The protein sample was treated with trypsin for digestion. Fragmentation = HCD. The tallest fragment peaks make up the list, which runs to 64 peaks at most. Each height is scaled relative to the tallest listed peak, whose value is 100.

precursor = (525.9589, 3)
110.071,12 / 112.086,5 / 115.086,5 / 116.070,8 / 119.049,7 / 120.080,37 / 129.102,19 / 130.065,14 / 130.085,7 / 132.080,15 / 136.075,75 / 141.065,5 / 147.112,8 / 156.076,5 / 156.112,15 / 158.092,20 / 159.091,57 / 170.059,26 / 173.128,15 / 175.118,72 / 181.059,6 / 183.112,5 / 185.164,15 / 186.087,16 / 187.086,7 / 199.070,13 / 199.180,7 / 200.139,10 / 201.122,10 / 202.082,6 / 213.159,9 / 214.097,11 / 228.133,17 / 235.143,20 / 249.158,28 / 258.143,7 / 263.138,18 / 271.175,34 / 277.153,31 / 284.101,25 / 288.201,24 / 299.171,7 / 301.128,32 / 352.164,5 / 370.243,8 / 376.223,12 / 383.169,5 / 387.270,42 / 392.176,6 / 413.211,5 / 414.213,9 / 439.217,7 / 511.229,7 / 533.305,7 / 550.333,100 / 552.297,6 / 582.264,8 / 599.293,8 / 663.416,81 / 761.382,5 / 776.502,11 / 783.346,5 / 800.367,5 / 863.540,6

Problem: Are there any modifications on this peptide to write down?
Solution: No.

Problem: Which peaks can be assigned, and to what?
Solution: imm. R-NH3 = 112.09, imm. Y = 136.08, y1-NH3 = 158.09, imm. W = 159.09, SL-CO internal = 173.13, y1 = 175.12, SL-H2O internal = 183.11, VI-CO internal = 185.16, NA internal = 186.09, NI-CO internal = 200.14, SL internal = 201.12, NS internal = 202.08, VI internal = 213.16, NI internal = 228.13, YV-CO internal = 235.14, LY-CO internal = 249.16, YV internal = 263.14, y2-NH3 = 271.18, LY internal = 277.15, b2-NH3 = 284.10, y2 = 288.20, INA internal = 299.17, b2 = 301.13, y3-NH3 = 370.24, LYV internal = 376.22, y3 = 387.27, NINA internal = 413.21, b3 = 414.21, b4-NH3 = 511.23, y4-NH3 = 533.31, y4 = 550.33, b5-NH3 = 582.26, b5 = 599.29, y5 = 663.42, y6 = 776.50, b7-NH3 = 783.35, b7 = 800.37, y7 = 863.54

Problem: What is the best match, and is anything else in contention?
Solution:
  WNINANSLLYVIR	confident, 99%

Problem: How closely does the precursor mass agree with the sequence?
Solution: Expected m/z 525.9596; deviation -1.3 ppm.

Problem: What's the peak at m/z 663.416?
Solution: The peak at m/z 663.416 belongs to y5, i.e. the last 5 residues (LYVIR), charge 1+.

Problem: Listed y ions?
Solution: y1, y2, y3, y4, y5, y6 and y7.